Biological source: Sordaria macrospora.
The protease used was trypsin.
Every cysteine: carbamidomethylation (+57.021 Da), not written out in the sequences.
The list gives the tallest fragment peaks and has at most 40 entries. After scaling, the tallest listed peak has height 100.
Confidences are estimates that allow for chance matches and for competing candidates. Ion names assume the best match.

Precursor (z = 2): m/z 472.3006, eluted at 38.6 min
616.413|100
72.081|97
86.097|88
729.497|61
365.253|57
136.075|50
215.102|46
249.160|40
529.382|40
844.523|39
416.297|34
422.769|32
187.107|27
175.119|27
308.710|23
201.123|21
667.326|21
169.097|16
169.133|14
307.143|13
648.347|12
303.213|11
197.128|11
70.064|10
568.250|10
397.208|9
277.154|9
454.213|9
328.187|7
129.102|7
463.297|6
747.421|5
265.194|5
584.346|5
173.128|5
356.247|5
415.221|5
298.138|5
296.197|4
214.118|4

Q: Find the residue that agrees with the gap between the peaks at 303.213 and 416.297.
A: Here the gap is 113.084, a match for leucine or isoleucine (L/I) with its residue mass of 113.084.

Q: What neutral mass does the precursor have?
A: Mass (neutral) 942.587 Da, computed as (m/z − 1.00728) × 2.

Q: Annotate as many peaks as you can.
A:
* 175.119 = y1
* 303.213 = y2
* 416.297 = y3
* 529.382 = y4
* 265.194 = y4^2
* 616.413 = y5
* 308.710 = y5^2
* 729.497 = y6
* 365.253 = y6^2
* 844.523 = y7
* 422.769 = y7^2
* 215.102 = b2
* 328.187 = b3
* 415.221 = b4
* 356.247 = y6-H2O^2
* 397.208 = b4-H2O
* 187.107 = a2
* 463.297 = p-H2O^2
* 173.128 = int(LS-CO)
* 201.123 = int(LS)
* 72.081 = immonium V
* 86.097 = immonium L/I

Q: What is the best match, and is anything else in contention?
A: VDLSILKR
Confidence in the match: 99%

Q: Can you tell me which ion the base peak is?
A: The ion at m/z 616.413 is y5, corresponding to the last 5 residues (SILKR), charge 1+.

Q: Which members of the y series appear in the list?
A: y1, y2, y3, y4, y5, y6 and y7.

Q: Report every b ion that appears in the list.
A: b2, b3 and b4.